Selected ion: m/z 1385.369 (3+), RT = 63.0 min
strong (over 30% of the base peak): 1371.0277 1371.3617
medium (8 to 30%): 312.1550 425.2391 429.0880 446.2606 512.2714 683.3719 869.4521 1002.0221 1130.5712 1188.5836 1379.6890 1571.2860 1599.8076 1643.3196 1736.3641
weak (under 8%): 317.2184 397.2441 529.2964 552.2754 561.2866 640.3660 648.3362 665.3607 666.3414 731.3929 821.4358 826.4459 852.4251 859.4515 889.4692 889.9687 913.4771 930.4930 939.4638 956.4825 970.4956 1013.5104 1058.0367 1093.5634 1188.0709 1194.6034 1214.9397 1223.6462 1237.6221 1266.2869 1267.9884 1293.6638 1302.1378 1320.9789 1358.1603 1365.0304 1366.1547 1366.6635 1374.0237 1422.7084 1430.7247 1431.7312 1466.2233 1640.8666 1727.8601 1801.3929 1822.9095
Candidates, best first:
* PVDLSK(carb)WSGPLSLQEVDEQPQHPLHVTYAGAAVDELGK (prob. 99%)
Calculated mass: 4153.0756 Da
Intensity explained: 57%
Protein's organism: Homo sapiens
Residues the ladder does not order: P1-D3, P10-L11, V16-D17, E18-Q19, P20-Q21, P23-L24, G30-A31, A32-V33, L36-K38
Identified fragments:
y3: 317.2184
y4: 446.2606
y5: 561.2866
y7: 731.3929
y9: 859.4515
y10: 930.4930
y11: 1093.5634
y12: 1194.6034
y13: 1293.6638
y14: 1430.7247
y16: 1640.8666
y17(2+): 889.4692
y19(2+): 1002.0221
y21(2+): 1130.5712
y23(2+): 1237.6221
y24(2+): 1302.1378
y25(2+): 1366.1547
y26(2+): 1422.7084
y27(2+): 1466.2233
y29(2+): 1571.2860
y30(2+): 1599.8076
y31(2+): 1643.3196
y32(2+): 1736.3641
b3: 312.1550
b4: 425.2391
b5: 512.2714
b6: 683.3719
b7: 869.4521
b8: 956.4825
b9: 1013.5104
b11: 1223.6462
y32-NH3(2+): 1727.8601
b6-H2O: 665.3607
b6-NH3: 666.3414
b7-NH3: 852.4251
b8-NH3: 939.4638
a4: 397.2441
prec-NH3(3+): 1379.6890
y17(2+) isotope: 889.9687
y25(2+) isotope: 1366.6635
y14 isotope: 1431.7312

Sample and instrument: The sample under study is from Homo sapiens. The sample: clinical group: histologically normal; time: adult; material: adrenal gland; extract: SDS-PAGE gel protein fractionation; method: gel fractionation, LTQ Orbitrap Velos; fraction: 23. The digest was prepared with trypsin. Peptide fragmentation: HCD.